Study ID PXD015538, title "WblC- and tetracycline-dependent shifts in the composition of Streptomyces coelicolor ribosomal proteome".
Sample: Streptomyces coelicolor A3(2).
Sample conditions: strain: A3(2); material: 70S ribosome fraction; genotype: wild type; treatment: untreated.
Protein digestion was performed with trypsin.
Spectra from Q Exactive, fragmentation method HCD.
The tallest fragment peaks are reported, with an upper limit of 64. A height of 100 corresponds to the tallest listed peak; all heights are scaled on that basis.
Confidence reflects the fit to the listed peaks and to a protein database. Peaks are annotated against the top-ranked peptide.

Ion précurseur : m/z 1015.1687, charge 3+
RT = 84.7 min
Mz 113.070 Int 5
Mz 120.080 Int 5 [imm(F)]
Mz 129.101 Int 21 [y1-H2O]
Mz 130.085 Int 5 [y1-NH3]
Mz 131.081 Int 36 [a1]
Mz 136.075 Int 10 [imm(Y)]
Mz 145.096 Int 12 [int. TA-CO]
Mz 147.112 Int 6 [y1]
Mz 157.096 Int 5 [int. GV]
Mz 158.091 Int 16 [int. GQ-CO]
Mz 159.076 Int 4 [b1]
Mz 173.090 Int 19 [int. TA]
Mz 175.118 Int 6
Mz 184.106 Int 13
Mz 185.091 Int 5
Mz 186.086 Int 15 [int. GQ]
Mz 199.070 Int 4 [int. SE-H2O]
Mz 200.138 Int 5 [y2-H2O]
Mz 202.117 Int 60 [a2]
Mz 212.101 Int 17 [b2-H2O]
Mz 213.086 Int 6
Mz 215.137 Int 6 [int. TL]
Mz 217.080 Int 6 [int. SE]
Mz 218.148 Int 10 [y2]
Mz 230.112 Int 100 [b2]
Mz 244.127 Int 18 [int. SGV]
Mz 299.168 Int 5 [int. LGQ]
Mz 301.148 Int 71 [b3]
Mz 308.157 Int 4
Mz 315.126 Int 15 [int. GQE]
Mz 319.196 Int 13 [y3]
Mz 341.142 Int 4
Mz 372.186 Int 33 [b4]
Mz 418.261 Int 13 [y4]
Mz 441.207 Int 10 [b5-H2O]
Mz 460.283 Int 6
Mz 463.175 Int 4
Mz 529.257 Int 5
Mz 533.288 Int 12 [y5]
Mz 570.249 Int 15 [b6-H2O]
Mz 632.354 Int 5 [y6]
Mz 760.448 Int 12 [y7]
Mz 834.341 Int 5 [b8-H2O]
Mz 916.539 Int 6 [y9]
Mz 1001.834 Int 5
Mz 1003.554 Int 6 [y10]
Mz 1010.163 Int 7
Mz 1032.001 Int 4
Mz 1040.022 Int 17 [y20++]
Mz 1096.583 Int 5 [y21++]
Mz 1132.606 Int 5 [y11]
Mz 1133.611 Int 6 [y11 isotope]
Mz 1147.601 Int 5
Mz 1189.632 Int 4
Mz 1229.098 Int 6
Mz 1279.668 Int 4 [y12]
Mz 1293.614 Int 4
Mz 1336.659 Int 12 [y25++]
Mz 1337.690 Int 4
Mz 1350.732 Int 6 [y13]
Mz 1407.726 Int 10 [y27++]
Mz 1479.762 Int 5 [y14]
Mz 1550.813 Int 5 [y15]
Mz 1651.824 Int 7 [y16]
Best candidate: [Carbamidomethyl]-TAAASEYTLGQEITAEAFESGVKVDVTAK, 90%
Calculated mass: 3042.5033 Da; Share of listed intensity explained: 87%; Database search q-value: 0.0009; Source protein: Large ribosomal subunit protein uL3 (rplC, Q9L0E0); Residues the ladder does not order: S5-T8, G10-I13, G21-V22